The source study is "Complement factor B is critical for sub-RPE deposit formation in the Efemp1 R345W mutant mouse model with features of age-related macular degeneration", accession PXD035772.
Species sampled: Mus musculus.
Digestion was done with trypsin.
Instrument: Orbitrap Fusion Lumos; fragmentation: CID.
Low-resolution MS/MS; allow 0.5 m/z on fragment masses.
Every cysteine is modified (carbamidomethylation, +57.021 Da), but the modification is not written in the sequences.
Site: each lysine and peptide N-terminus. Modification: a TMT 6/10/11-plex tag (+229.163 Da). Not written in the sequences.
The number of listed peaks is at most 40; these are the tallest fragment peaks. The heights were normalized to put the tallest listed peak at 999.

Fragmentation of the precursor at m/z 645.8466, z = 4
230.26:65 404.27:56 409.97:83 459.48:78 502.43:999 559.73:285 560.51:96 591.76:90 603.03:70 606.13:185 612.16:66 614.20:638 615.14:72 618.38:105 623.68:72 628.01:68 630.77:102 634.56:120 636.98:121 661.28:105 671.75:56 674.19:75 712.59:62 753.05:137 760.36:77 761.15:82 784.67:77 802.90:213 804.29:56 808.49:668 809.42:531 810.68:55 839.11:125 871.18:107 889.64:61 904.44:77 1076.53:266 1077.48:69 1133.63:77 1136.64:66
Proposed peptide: ASGSENEGDYNPGRKPSK
Confidence in the match: confident, 99%
Mods: only the fixed ones | Intensity explained: 47% | Protein's organism: Mus musculus | Neutral mass: 2579.357 Da
Marked peaks: 459.48 (y4^2+); 614.20 (y7^2+); 671.75 (y8^2+); 753.05 (y9^2+); 502.43 (y9^3+); 810.68 (y10^2+); 839.11 (y11^2+); 559.73 (y11^3+); 603.03 (y12^3+); 761.15 (y17^3+); 661.28 (b5); 904.44 (b7); 1076.53 (b9); 1077.48 (b9 M+1)